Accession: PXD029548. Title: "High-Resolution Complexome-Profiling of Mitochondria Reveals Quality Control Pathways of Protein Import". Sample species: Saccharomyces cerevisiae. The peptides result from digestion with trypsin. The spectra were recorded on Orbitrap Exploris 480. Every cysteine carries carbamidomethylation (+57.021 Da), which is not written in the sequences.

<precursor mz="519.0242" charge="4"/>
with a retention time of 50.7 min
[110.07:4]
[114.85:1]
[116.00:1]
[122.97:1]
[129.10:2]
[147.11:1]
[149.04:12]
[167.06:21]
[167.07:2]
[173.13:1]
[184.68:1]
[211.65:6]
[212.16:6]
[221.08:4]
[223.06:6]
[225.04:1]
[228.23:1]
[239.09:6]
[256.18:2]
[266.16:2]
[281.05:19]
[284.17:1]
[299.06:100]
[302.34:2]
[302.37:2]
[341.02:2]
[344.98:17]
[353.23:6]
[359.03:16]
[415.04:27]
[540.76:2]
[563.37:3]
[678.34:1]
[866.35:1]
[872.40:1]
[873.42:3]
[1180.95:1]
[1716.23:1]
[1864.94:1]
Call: VRPPITTVEHAGDESSLHK, probability 0.90
Explained intensity: 8%
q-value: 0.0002
Protein: Peroxisomal acyl-coenzyme A thioester hydrolase 1 (TES1, P41903)
Order not fixed by the main ion series: V1-R2, P4-I5, T6-E9, H10-A11, G12-L17
Peak assignments: 147.11: y1 +K; 284.17: y2 +H; 872.40: y8; 540.76: y10 2+ +HA; 256.18: b2 +VR; 353.23: b3 +P; 563.37: b5 +PI; 129.10: y1-H2O; 266.16: y2-H2O; 110.07: imm. H